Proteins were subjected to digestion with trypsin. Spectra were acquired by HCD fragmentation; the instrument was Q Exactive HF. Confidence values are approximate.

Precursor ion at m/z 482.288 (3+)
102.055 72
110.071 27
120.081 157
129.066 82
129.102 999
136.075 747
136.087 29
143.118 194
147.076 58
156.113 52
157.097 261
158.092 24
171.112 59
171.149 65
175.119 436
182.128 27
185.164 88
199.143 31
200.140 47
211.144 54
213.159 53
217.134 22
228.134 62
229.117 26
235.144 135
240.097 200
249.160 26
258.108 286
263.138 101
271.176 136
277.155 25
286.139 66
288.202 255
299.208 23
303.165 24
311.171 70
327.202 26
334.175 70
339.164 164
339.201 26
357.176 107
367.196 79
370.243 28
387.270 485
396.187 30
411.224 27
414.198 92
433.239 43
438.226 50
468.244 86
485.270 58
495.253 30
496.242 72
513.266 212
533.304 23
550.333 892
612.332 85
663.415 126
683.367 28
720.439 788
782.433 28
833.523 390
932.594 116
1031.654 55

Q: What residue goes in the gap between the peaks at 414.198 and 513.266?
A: Subtraction gives 99.068, which matches the residue mass of valine (V) (99.068).

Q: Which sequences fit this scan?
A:
  GVEQVVLGLYVIR (prob. 99%)

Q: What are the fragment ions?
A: y1 (175.119), y2 (288.202), y3 (387.270), y4 (550.333), y5 (663.415), y6 (720.439), y7 (833.523), y8 (932.594), y9 (1031.654), b2 (157.097), b3 (286.139), b4 (414.198), b5 (513.266), b6 (612.332), b8 (782.433), y1-NH3 (158.092), y2-NH3 (271.176), y3-NH3 (370.243), y4-NH3 (533.304), b4-H2O (396.187), b5-H2O (495.253), b5-NH3 (496.242), a2 (129.102), a5 (485.270), internal LG-CO (143.118), internal LG (171.112), internal VV-CO (171.149), internal VL-CO (185.164), internal VV (199.143), internal QV-CO (200.140), internal VL (213.159), internal QV (228.134), internal VE (229.117), internal YV-CO (235.144), internal EQ-H2O (240.097), internal LY-CO (249.160), internal EQ (258.108), internal YV (263.138), internal LY (277.155), internal QVV (327.202), internal GLY (334.175), internal VEQ-H2O (339.164), internal VEQ (357.176), Imm-E (102.055), Imm-Y (136.075)